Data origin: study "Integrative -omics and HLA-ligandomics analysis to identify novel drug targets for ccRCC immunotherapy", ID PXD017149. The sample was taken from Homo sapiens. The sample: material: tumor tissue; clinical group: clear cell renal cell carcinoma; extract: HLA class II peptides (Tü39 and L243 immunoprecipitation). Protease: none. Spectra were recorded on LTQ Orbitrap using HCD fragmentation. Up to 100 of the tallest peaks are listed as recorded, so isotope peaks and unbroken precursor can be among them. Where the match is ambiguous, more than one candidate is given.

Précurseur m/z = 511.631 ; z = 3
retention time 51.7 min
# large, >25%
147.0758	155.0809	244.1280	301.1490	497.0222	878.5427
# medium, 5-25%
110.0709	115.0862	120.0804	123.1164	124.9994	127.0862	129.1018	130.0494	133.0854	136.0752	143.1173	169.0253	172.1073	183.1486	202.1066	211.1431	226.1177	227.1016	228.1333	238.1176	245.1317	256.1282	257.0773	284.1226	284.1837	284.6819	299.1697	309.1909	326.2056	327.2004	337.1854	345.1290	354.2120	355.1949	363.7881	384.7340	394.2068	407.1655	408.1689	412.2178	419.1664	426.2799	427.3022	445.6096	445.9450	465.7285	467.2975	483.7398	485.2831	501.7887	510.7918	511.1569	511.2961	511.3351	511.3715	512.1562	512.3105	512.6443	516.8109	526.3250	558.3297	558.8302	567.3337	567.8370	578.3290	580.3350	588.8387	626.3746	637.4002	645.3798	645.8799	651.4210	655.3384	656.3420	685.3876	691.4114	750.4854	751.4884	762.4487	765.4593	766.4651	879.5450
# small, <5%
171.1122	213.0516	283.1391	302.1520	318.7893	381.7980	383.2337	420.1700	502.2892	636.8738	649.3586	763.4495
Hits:
  IPQKIAVQPGTVGPQ [99%]
Elemental formula: C69H117N19O20 | Share of listed intensity explained: 46% | Cleavages seen: 10 of 14 | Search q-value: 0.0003 | Protein's organism: Homo sapiens | Stretches of unproven order: I1-P2, Q3-K4, I5-A6, P9-G10
Annotated peaks: 147.0758: y1, 244.1280: y2, 301.1490: y3, 655.3384: y7, 211.1431: b2, 467.2975: b4, 651.4210: b6, 750.4854: b7, 878.5427: b8, 516.8109: b10++, 567.3337: b11++, 645.3798: b13++, 130.0494: y1-NH3, 226.1177: y2-H2O, 227.1016: y2-NH3, 283.1391: y3-H2O, 284.1226: y3-NH3, 588.8387: y12-H2O++, 558.3297: b11-H2O++, 685.3876: b14-NH3++, 183.1486: a2, 238.1176: int(PGT-H2O), 256.1282: int(PGT), 299.1697: int(AVQ), 354.2120: int(PQK), 355.1949: int(PGTV), 412.2178: int(PGTVG), 637.4002: int(PQKIAV), 245.1317: y2 isotope, 302.1520: y3 isotope, 558.8302: b11-H2O++ isotope, 567.8370: b11++ isotope, 645.8799: b13++ isotope, 656.3420: y7 isotope, 751.4884: b7 isotope, 879.5450: b8 isotope